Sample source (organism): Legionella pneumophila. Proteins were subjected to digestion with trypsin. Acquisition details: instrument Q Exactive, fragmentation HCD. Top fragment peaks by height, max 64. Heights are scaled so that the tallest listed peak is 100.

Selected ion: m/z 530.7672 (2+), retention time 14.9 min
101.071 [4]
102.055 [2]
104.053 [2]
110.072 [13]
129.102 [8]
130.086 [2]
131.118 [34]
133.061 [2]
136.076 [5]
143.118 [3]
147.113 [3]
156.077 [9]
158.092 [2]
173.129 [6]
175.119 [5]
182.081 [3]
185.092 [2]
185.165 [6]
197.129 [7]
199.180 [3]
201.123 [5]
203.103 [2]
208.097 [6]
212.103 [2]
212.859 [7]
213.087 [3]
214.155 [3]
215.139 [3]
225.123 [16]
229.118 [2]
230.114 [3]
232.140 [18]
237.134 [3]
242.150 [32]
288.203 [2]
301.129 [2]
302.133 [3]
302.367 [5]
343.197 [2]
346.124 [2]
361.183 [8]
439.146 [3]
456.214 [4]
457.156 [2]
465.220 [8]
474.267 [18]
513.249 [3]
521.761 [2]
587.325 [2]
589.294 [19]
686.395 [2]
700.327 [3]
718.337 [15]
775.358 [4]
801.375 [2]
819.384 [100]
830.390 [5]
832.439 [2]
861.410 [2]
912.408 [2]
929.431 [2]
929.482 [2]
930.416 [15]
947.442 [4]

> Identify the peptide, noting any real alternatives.
LQTEDLEGR [high, 99%]

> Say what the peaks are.
101.071 → imm Q
102.055 → imm E
158.092 → y1-NH3
175.119 → y1
201.123 → internal DL-CO
212.103 → internal QT-H2O
214.155 → a2
225.123 → b2-NH3
229.118 → internal DL
230.114 → internal QT
232.140 → y2
242.150 → b2
343.197 → b3
346.124 → internal TED
361.183 → y3
465.220 → y8-H2O^2+
474.267 → y4
521.761 → parent-H2O^2+
589.294 → y5
700.327 → y6-H2O
718.337 → y6
801.375 → y7-H2O
819.384 → y7
929.431 → y8-H2O
930.416 → y8-NH3
947.442 → y8

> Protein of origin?
Shikimate kinase (aroK, Q5ZX01), residues 125 to 133.

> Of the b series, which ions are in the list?
b2 and b3.